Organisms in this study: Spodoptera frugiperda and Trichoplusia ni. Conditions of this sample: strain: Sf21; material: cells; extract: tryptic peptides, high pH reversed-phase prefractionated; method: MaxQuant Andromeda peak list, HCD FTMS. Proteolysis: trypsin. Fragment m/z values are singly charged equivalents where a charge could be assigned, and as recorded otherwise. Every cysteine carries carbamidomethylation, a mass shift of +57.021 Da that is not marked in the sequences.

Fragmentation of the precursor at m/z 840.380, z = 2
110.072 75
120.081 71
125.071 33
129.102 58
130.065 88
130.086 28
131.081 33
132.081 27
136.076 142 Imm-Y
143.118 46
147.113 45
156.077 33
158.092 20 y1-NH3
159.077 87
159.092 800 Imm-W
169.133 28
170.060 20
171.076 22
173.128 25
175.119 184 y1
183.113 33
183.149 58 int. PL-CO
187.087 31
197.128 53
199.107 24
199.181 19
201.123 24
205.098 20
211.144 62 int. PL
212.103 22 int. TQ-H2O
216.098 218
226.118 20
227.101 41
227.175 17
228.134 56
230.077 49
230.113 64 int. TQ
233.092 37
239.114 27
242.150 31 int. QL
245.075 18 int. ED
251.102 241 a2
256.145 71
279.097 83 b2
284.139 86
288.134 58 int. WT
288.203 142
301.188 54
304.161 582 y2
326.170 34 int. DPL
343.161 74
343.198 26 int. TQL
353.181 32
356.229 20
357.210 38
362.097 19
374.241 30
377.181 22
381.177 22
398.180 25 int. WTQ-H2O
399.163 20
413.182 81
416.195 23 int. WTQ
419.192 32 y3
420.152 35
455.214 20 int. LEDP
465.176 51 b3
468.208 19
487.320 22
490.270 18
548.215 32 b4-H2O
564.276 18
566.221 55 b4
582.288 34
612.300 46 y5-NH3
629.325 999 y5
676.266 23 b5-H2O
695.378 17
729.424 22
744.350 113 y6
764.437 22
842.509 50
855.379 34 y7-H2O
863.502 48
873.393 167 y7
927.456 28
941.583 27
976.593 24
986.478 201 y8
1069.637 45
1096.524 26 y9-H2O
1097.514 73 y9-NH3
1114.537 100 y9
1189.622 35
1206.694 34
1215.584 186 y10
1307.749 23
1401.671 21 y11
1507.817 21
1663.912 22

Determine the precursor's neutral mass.
Evaluating 2 × (m/z − 1.00728) gives 1678.745 Da.

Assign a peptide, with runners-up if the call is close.
1. N(deam)YWTQLEDPLDER, 0.98

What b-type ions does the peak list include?
b2, b3 and b4.